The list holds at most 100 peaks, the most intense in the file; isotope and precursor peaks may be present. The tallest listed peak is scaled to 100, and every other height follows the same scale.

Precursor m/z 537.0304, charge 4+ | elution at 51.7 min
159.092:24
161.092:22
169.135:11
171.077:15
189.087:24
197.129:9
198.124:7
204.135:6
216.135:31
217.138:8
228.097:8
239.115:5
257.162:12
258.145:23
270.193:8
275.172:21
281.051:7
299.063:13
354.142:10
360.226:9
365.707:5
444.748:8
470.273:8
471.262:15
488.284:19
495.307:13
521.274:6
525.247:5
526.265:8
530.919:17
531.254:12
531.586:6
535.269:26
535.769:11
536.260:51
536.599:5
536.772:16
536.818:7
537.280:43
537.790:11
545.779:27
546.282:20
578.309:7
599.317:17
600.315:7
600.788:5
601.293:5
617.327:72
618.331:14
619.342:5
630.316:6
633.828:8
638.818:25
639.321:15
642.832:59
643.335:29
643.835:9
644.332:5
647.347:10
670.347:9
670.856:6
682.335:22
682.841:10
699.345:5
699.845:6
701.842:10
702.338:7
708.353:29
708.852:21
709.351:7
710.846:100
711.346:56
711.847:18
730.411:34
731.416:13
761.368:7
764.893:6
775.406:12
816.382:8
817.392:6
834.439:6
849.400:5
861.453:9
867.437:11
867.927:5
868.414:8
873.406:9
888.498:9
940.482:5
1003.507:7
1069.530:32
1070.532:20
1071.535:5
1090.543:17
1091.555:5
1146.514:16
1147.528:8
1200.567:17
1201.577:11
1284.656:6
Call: SKPVTSRPQSSEMLEQNVK
ID confidence: 0.99
Theoretical neutral mass: 2144.0896 Da
Mass error: +1.4 ppm
Protein match: NADH dehydrogenase (Ubiquinone) flavoprotein 3 (Ndufv3, Q91WP8)
Position in protein: 245-263
Order not fixed by the main ion series: S1-K2, P3-V4, T5-S11, N17-K19
Fragment ions:
198.124 b(2)-H2O
216.135 b(2)
217.138 b(2) isotope
360.226 y(3)
365.707 y(6)²⁺
470.273 y(4)-H2O
471.262 y(4)-NH3
488.284 y(4)
578.309 b(11)²⁺
599.317 y(5)-H2O
600.315 y(5)-H2O isotope
617.327 y(5)
618.331 y(5) isotope
633.828 b(12)-H2O²⁺
642.832 b(12)²⁺
643.335 b(12)²⁺ isotope
643.835 b(12)²⁺ 2nd isotope
644.332 b(12)²⁺ 3rd isotope
699.345 b(13)-H2O²⁺
699.845 b(13)-NH3²⁺
708.353 b(13)²⁺
708.852 b(13)²⁺ isotope
709.351 b(13)²⁺ 2nd isotope
730.411 y(6)
731.416 y(6) isotope
764.893 b(14)²⁺
861.453 y(7)
867.437 y(15)²⁺
1284.656 b(12)

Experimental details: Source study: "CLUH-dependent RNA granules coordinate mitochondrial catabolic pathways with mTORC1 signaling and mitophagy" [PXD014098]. Source organism: Mus musculus. Proteins were digested with trypsin. The mass spectrometer used was Q Exactive, with HCD as the fragmentation method.